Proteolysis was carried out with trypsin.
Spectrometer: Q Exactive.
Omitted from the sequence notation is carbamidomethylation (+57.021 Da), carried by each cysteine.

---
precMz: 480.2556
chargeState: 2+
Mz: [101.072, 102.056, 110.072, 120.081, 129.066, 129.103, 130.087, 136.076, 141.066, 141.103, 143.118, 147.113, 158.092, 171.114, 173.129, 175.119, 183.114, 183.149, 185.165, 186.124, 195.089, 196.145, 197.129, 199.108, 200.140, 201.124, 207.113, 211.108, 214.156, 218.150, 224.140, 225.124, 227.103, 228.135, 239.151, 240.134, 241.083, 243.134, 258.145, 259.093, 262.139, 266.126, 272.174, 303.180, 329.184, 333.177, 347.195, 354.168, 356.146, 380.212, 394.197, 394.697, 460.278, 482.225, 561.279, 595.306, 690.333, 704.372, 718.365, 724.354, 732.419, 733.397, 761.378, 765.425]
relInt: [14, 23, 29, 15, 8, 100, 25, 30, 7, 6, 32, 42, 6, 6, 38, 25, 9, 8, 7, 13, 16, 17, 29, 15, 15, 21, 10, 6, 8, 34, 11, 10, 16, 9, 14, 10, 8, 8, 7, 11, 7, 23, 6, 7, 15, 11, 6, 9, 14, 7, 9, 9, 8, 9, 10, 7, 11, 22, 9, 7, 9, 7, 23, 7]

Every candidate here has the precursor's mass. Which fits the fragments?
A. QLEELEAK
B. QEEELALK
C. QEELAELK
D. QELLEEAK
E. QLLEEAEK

Option A, QLEELEAK.

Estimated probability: 99%
Fragment assignments: a1 (101.072), imm(E) (102.056), y1-H2O (129.103), y1-NH3 (130.087), y1 (147.113), y2-H2O (200.140), y2-NH3 (201.124), a2 (214.156), y2 (218.150), b2-H2O (224.140), b2-NH3 (225.124), y3-H2O (329.184), y3 (347.195), b3-NH3 (354.168), y4 (460.278), b4-H2O (482.225), b5-H2O (595.306), y6 (718.365), b6-H2O (724.354)